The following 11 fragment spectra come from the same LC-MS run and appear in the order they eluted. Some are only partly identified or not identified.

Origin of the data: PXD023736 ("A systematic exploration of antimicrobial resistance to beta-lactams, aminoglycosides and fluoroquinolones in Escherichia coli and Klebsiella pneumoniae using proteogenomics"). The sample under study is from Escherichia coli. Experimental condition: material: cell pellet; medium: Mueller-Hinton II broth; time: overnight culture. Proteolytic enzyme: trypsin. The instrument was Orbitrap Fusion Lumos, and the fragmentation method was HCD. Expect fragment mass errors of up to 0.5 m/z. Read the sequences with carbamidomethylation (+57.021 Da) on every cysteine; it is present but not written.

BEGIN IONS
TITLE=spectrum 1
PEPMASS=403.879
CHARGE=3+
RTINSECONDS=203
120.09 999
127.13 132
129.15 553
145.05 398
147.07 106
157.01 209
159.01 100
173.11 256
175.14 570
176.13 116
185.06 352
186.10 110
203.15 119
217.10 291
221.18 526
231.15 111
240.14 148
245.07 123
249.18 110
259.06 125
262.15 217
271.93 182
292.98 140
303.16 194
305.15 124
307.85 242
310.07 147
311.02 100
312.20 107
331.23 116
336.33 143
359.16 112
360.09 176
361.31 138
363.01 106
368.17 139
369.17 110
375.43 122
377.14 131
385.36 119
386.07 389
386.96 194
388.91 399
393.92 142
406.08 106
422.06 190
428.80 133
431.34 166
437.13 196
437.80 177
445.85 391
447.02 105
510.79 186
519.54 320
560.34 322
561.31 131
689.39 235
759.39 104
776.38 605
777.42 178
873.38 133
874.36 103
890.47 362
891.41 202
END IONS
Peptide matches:
- ATFNSEEKKR [secure, 99%]
Molecular formula: C51H84N16O18
Theoretical neutral mass: 1208.6149 Da
Neutral mass: 1208.615 Da
Labelled peaks: 175.14: y1, 303.16: y2, 431.34: y3, 560.34: y4, 689.39: y5, 776.38: y6, 388.91: y6++, 890.47: y7, 445.85: y7++, 519.54: y8++, 173.11: b2, 145.05: a2, 120.09: F immonium, 561.31: y4 M+1, 777.42: y6 M+1, 891.41: y7 M+1

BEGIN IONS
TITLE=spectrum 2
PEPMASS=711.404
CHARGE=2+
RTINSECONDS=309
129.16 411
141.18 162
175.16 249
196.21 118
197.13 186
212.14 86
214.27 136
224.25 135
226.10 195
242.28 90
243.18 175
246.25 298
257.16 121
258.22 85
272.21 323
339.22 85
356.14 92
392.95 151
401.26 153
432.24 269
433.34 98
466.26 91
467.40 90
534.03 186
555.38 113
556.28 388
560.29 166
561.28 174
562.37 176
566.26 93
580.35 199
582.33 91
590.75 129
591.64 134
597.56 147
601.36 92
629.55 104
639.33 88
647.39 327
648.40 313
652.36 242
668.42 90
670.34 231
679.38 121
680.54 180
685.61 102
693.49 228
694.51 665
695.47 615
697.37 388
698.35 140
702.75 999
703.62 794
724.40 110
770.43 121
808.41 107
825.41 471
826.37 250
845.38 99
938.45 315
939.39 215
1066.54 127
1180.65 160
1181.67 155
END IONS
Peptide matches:
- QLNKLQHKGEAR [secure, 99%]
Molecular formula: C60H104N22O18
Theoretical neutral mass: 1420.7899 Da
Neutral mass: 1420.793 Da
Labelled peaks: 175.16: y1, 246.25: y2, 432.24: y4, 560.29: y5, 697.37: y6, 825.41: y7, 938.45: y8, 1066.54: y9, 534.03: y9++, 1180.65: y10, 647.39: y11++, 242.28: b2, 356.14: b3, 679.38: y6-H2O, 808.41: y7-NH3, 339.22: b3-NH3, 466.26: b4-H2O, 580.35: b5-NH3, 845.38: b7-NH3, 702.75: precursor-H2O++, 433.34: y4 M+1, 698.35: y6 M+1, 826.37: y7 M+1, 939.39: y8 M+1

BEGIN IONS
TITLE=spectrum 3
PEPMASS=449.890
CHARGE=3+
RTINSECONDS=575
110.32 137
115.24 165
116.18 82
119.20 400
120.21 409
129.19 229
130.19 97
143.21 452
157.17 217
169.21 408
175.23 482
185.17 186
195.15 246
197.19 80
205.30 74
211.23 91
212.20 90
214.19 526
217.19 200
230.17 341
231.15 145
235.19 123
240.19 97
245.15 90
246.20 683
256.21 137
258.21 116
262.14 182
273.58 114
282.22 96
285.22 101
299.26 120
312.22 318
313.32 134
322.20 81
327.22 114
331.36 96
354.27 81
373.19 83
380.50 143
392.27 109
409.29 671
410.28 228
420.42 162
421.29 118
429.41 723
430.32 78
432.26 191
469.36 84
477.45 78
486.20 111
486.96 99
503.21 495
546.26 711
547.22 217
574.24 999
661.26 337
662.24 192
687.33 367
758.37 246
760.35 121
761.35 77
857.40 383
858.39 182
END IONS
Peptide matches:
- TQFNPVDHPHR [secure, 99%]
Molecular formula: C59H86N20O17
Theoretical neutral mass: 1346.6480 Da
Neutral mass: 1346.648 Da
Labelled peaks: 175.23: y1, 312.22: y2, 409.29: y3, 205.30: y3++, 546.26: y4, 661.26: y5, 331.36: y5++, 760.35: y6, 857.40: y7, 429.41: y7++, 486.20: y8++, 230.17: b2, 687.33: b6, 477.45: y8-H2O++, 120.21: F immonium, 410.28: y3 M+1, 547.22: y4 M+1, 662.24: y5 M+1, 761.35: y6 M+1, 858.39: y7 M+1

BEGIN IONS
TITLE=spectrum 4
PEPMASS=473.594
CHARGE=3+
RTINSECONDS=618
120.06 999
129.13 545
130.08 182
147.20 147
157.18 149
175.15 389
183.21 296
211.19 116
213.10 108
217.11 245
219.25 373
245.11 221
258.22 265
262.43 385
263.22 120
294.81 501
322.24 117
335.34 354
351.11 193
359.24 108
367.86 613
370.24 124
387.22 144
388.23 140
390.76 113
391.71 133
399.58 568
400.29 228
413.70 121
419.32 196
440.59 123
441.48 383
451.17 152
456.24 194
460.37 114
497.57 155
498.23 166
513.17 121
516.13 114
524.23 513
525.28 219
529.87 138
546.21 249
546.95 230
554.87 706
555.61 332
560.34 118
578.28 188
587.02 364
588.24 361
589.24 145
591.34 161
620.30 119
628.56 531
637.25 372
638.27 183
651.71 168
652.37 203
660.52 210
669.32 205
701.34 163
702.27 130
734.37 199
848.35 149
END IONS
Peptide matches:
- [Acetyl]-SEKHPGPLVVEGK [uncertain, 45%]
Neutral mass: 1417.760 Da
Labelled peaks: 147.20: y1, 399.58: y8++, 387.22: b3, 524.23: b4, 637.25: b12++, 129.13: y1-H2O, 370.24: b3-NH3, 359.24: a3, 525.28: b4 M+1

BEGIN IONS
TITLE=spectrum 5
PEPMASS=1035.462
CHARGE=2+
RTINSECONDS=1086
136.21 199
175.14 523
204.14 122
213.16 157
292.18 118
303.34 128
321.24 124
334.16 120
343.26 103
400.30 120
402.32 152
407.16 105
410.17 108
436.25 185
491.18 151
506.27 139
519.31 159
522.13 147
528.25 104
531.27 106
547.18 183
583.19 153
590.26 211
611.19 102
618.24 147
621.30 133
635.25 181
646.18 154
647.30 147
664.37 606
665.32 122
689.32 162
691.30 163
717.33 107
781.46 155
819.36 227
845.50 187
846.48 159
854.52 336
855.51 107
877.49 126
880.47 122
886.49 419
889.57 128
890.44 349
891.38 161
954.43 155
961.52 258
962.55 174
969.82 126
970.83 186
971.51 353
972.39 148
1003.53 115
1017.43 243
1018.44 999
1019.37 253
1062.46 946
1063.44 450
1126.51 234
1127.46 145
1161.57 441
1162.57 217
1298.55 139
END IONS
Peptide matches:
- YAPDM[Oxidation]NHVTAAQYQAAM[Oxidation]R [uncertain, 60%]
Neutral mass: 2068.909 Da
Labelled peaks: 175.14: y1, 954.43: y8, 1126.51: y10, 845.50: b7, 691.30: b6-NH3, 1298.55: b12-NH3, 1127.46: y10 M+1

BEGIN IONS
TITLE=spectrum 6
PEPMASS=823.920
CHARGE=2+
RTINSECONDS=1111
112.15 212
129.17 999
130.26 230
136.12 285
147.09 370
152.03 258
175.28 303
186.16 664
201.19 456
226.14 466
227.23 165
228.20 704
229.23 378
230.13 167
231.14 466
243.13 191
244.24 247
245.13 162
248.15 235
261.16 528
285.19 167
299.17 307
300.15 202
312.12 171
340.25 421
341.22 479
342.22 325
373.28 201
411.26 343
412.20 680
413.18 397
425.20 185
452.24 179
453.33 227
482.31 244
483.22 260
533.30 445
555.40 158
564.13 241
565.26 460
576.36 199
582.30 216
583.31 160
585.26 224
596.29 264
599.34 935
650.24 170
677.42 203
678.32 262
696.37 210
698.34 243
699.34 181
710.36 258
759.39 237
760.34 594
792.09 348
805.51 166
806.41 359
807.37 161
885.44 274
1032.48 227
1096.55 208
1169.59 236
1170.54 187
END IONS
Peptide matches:
- DIGKHFSVNQM[Oxidation]INK [probable, 90%]
Molecular formula: C71H115N21O22S
Theoretical neutral mass: 1645.8246 Da
Neutral mass: 1645.825 Da
Labelled peaks: 147.09: y1, 261.16: y2, 1096.55: y9, 698.34: b6, 129.17: y1-H2O, 243.13: y2-H2O, 533.30: b5-H2O, 201.19: a2

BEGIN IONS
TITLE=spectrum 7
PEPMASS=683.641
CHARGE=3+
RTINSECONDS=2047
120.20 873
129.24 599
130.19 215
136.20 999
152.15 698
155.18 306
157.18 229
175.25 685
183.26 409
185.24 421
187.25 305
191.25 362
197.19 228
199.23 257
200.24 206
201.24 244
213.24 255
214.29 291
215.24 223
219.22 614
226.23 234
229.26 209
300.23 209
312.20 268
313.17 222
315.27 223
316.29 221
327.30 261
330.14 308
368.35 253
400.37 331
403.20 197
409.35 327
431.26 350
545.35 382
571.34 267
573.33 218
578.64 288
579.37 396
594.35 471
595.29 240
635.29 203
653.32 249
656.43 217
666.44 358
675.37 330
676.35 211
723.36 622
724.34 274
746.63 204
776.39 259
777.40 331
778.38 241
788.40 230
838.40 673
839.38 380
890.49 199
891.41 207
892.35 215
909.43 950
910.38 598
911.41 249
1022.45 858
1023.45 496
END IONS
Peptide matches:
- FATEGM[Oxidation]M[Oxidation]QVLADEYQQR [secure, 99%]
Molecular formula: C86H133N23O31S2
Theoretical neutral mass: 2047.8979 Da
Neutral mass: 2047.901 Da
Labelled peaks: 175.25: y1, 152.15: y2++, 431.26: y3, 594.35: y4, 723.36: y5, 838.40: y6, 909.43: y7, 1022.45: y8, 219.22: b2, 653.32: b6, 327.30: b6++, 157.18: y1-H2O, 891.41: y7-H2O, 635.29: b6-H2O, 191.25: a2, 120.20: F immonium, 136.20: Y immonium, 595.29: y4 M+1, 724.34: y5 M+1, 839.38: y6 M+1, 910.38: y7 M+1, 1023.45: y8 M+1

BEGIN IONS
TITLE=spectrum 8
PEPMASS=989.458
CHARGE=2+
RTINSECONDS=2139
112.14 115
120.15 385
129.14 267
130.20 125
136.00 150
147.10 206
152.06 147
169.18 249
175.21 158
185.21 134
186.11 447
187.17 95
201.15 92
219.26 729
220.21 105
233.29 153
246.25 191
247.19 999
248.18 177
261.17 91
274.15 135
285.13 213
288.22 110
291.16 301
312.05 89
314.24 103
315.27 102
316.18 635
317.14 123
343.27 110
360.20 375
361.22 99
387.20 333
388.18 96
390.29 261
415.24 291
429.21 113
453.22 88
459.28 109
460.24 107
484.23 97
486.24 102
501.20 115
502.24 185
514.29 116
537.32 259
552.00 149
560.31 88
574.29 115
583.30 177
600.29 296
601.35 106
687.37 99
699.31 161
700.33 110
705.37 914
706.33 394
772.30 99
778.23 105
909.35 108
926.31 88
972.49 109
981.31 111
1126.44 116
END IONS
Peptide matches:
- VFIAEDLGCHM[Oxidation]DDVNVK [probable, 90%]
Molecular formula: C84H132N22O29S2
Theoretical neutral mass: 1976.8972 Da
Neutral mass: 1976.901 Da
Labelled peaks: 147.10: y1, 246.25: y2, 459.28: y4, 574.29: y5, 247.19: b2, 560.31: b5, 129.14: y1-H2O, 219.26: a2, 360.20: y3 or b3, 120.15: F immonium

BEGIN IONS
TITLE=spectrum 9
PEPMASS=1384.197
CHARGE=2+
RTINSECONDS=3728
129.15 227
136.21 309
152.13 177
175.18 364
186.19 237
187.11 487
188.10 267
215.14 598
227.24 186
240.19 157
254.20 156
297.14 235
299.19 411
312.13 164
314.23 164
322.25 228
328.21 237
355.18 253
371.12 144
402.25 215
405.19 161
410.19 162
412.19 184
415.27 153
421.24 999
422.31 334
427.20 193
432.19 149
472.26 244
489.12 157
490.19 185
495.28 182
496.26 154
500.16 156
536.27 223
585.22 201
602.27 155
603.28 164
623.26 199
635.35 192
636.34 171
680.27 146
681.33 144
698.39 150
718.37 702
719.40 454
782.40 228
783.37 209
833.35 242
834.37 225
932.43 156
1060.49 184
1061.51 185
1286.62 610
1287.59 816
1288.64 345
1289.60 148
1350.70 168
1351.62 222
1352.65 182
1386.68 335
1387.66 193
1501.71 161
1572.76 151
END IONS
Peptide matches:
- TLLGQQGYGTLADVPEKVDM[Oxidation]VDVFR [probable, 90%]
Molecular formula: C122H195N31O40S
Theoretical neutral mass: 2766.3898 Da
Neutral mass: 2766.379 Da
Labelled peaks: 175.18: y1, 322.25: y2, 421.24: y3, 536.27: y4, 635.35: y5, 782.40: y6, 1350.70: y11, 215.14: b2, 328.21: b3, 698.39: b7, 495.28: b5-H2O, 623.26: b6-H2O, 680.27: b7-H2O, 187.11: a2, 136.21: Y immonium, 422.31: y3 M+1

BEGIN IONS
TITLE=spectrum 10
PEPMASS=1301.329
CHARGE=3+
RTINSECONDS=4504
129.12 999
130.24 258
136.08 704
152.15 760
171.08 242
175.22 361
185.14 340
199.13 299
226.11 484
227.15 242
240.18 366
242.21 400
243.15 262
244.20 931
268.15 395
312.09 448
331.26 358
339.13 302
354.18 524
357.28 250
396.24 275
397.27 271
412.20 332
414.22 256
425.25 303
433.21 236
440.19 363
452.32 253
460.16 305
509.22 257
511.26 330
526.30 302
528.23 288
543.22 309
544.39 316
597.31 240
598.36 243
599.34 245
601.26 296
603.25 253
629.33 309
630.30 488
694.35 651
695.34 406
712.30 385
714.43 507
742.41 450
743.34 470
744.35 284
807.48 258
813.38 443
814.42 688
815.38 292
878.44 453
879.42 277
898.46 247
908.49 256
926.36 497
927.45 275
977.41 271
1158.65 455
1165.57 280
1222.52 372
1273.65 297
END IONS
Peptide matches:
- ALPTYGPLLPAAVTSANPQQATAM[Oxidation]LADGSTVALSM[Oxidation]EGVR [probable, 90%]
Molecular formula: C168H277N45O57S2
Theoretical neutral mass: 3900.9601 Da
Neutral mass: 3900.965 Da
Labelled peaks: 175.22: y1, 331.26: y3, 460.16: y4, 694.35: y6, 807.48: y7, 878.44: y8, 977.41: y9, 1222.52: y12, 185.14: b2, 603.25: b6, 813.38: b8, 926.36: b9, 528.23: b5-H2O, 908.49: b9-H2O, 898.46: a9, 1165.57: y11 or b12, 136.08: Y immonium, 879.42: y8 M+1, 927.45: b9 M+1

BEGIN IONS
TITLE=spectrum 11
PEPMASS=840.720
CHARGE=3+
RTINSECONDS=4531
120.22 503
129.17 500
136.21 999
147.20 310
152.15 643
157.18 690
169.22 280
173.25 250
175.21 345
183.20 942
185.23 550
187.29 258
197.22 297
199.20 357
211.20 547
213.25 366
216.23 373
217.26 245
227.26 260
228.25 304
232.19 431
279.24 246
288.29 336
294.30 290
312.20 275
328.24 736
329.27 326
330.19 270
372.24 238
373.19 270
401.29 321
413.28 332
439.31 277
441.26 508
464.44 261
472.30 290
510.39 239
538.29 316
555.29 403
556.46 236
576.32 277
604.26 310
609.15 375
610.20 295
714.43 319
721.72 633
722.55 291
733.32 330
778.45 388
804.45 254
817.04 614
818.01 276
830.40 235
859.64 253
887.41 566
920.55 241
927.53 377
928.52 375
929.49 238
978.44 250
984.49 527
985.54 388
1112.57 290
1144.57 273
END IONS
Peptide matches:
- AIPDDLYEASAM[Oxidation]DGAGPFQNFFK [probable, 90%]
Molecular formula: C114H162N26O37S
Theoretical neutral mass: 2519.1315 Da
Neutral mass: 2519.138 Da
Labelled peaks: 147.20: y1, 294.30: y2, 441.26: y3, 555.29: y4, 830.40: y6, 927.53: y7, 464.44: y7++, 984.49: y8, 1112.57: y10, 185.23: b2, 733.32: b14++, 157.18: a2, 120.22: F immonium, 136.21: Y immonium, 985.54: y8 M+1